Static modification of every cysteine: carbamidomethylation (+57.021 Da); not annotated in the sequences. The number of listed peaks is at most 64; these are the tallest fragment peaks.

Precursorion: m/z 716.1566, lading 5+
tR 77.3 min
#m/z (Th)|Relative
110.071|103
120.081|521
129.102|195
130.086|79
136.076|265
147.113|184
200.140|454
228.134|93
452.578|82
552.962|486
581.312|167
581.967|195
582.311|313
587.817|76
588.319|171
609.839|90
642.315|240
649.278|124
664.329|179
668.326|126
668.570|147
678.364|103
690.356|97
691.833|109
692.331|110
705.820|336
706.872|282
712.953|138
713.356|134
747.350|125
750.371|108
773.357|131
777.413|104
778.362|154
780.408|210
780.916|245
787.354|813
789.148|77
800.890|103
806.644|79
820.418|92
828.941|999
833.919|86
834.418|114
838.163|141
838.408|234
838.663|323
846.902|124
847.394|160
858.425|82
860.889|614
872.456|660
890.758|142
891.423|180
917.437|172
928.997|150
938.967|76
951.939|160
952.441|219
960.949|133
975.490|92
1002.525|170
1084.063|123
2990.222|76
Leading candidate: NIQDNRVHCCLYFISPFGHGLRPVDVGFMK (strong, 90%)
Molecular formula: C160H242N46O42S3
Backbone bonds with an ion: 13 of 29
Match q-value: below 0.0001
Neutral mass: 3575.747 Da
Stretches of unproven order: N1-I2, Q3-C10, G20-D25, V26-M29
Fragment annotation: y1 147.113; y5 581.312; y11^2 609.839; y12^2 678.364; y12^3 452.578; y13^2 706.872; y14^2 780.408; y15^2 828.941; y15^3 552.962; y16^2 872.456; y16^3 581.967; y17^2 928.997; y18^2 1002.525; y19^2 1084.063; b2 228.134; b10^2 649.278; b11^2 705.820; b12^2 787.354; b13^2 860.889; b14^2 917.437; b15^2 960.949; y1-18 129.102; y1-17 130.086; y15-17^2 820.418; b12-18^2 778.362; b15-18^2 951.939; b15-17^2 952.441; a2 200.140; imm. H 110.071; imm. F 120.081; imm. Y 136.076; y14^2+i 780.916

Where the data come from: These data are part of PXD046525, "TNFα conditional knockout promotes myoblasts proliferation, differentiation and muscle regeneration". The sample under study is from Mus musculus. Conditions of this sample: material: primary myoblasts; genotype: floxed control (Tnf flox); time: 2 days differentiation; extract: nuclear protein fraction. Proteins were proteolysed with trypsin. Instrument: Orbitrap Exploris 480; fragmentation: HCD.